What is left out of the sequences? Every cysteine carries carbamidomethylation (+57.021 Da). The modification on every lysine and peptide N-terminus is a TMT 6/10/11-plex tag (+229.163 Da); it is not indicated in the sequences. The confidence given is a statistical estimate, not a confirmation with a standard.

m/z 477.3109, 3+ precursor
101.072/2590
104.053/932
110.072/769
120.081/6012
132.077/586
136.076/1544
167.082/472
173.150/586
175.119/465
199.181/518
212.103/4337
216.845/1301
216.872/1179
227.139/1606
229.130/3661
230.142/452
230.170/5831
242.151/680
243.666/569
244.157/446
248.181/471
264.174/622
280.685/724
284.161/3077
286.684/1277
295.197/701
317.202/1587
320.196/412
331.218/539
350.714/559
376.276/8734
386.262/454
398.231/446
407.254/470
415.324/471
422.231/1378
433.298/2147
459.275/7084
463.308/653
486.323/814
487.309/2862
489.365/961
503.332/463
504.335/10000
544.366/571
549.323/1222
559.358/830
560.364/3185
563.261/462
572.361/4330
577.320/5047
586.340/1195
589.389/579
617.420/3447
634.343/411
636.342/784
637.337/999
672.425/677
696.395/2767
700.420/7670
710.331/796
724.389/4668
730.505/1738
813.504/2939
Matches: {"TQLQLLQK": "99%"}
Modified residues: only the fixed ones
Molecular formula: C59[13C]8H118N14[15N]2O17
Monoisotopic mass: 1428.9070 Da
Explained intensity: 48%
Backbone bonds with an ion: 7 of 7
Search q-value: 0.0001
Observed mass: 1428.911 Da
Stretches of unproven order: none
Assignments: 376.276 y1 | 504.335 y2 | 617.420 y3 | 730.505 y4 | 486.323 y6++ | 331.218 b1 | 459.275 b2 | 572.361 b3 | 700.420 b4 | 813.504 b5 | 487.309 y2-NH3 | 244.157 y2-NH3++ | 544.366 a3 | 672.425 a4 | 242.151 QL internal | 101.072 Q immonium | 230.170 whole tag

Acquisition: The material is from Rattus norvegicus. Recorded for this sample: material: adenohypophysis; multiplexed conditions: negative control and GnRH (gonadorelin) treated. The peptides result from digestion with trypsin. Acquisition: HCD on Q Exactive HF.